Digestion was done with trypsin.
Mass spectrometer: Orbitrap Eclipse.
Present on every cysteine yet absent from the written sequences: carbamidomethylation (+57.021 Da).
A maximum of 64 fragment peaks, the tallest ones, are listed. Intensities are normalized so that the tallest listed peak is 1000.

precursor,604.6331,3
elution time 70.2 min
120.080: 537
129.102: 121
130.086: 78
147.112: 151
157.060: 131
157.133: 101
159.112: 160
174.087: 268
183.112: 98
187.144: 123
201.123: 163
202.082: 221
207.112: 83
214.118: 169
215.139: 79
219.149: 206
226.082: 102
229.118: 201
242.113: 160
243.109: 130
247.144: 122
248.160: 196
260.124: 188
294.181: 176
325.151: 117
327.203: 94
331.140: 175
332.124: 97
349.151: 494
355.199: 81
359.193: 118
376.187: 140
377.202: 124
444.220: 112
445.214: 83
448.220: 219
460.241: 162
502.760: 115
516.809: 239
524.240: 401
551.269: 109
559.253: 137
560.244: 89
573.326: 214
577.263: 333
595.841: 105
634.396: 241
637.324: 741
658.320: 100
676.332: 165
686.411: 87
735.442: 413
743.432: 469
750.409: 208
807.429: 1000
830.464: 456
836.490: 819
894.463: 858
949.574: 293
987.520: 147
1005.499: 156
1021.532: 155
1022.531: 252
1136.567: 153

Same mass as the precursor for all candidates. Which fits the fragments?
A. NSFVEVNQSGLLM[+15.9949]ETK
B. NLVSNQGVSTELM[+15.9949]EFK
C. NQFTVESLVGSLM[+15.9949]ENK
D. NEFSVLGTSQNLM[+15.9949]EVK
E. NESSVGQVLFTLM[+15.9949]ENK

Option: A; peptide: NSFVEVNQSGLLM[+15.9949]ETK. Tally of matched b and y ions: 14 for A, 3 for B, 2 for C, 2 for D and 2 for E.

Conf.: 0.99
Identified fragments:
y1	147.112
y2	248.160
y3	377.202
y4	524.240
y5	637.324
y6	750.409
y7	807.429
y8	894.463
y10	1136.567
b2	202.082
b3	349.151
b4	448.220
b5	577.263
b6	676.332
y1-H2O	129.102
y1-NH3	130.086
y3-H2O	359.193
y4-CH4SO	460.241
y5-CH4SO	573.326
y6-CH4SO	686.411
y7-CH4SO	743.432
y8-CH4SO	830.464
y9-NH3	1005.499
y9-H2O²⁺	502.760
b3-H2O	331.140
b3-NH3	332.124
b5-H2O	559.253
b6-H2O	658.320
a2	174.087
int. VE-CO	201.123
int. VN	214.118
int. FV-CO	219.149
int. VE	229.118
int. NQ	243.109
int. FV	247.144
int. FVE	376.187
F immonium	120.080
Probable co-eluting peptide: TGTLTTGGLIFK (2+), giving b3 260.124, y2 294.181, y6 634.396, y7 735.442, y8 836.490, y9 949.574